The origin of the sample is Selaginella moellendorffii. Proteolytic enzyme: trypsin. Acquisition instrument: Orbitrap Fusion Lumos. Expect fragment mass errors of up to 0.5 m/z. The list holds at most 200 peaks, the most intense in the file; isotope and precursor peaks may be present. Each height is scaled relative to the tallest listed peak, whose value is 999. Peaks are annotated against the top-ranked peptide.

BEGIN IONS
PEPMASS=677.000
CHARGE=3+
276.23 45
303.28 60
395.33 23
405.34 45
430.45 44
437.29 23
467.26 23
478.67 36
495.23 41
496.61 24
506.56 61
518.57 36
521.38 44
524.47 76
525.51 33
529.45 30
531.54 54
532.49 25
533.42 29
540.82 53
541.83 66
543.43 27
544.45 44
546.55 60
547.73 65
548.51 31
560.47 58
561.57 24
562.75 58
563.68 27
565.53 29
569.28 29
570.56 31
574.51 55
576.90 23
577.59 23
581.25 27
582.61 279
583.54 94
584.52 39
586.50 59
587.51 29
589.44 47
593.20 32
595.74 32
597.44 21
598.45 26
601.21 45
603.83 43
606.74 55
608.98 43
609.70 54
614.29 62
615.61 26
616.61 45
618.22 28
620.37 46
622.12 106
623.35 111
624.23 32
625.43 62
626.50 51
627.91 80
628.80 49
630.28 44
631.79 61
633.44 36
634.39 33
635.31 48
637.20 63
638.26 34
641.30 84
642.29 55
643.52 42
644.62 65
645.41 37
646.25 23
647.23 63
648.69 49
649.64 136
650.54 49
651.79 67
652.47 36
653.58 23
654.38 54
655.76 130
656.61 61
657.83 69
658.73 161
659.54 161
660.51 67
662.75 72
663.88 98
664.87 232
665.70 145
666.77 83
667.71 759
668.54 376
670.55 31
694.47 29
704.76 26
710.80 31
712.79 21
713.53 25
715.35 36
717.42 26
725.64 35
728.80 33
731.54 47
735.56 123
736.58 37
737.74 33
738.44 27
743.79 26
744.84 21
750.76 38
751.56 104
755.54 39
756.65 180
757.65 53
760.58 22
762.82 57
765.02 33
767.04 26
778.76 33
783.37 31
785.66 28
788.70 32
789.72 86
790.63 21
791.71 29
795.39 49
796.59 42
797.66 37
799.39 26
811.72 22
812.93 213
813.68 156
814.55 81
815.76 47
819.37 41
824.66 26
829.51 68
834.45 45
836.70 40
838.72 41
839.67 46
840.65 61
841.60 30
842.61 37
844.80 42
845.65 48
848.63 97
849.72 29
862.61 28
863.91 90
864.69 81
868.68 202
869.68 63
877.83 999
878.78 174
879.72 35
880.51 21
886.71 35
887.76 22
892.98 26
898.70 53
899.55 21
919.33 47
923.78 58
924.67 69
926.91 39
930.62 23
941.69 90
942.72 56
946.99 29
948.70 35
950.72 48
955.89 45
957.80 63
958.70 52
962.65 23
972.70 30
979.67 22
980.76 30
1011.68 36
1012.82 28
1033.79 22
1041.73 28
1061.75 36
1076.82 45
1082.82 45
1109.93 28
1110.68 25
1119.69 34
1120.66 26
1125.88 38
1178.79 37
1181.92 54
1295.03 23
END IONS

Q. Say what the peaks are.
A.
735.56 y6
848.63 y7
655.76 y11++
756.65 y13++
812.93 y14++
877.83 y15++
941.69 y16++
276.23 b2
863.91 b15++
736.58 y6 iso1
849.72 y7 iso1

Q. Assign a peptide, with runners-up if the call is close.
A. FKEISNAYEVLSDDDKR
Certainty: 99%

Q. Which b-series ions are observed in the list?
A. b2 and b15.

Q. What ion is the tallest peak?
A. Ion y15++ is the peak at m/z 877.83: the last 15 residues (EISNAYEVLSDDDKR), charge 2+.

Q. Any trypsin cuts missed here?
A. The missed-cleavage count is 2, with no cut after K2 and K16.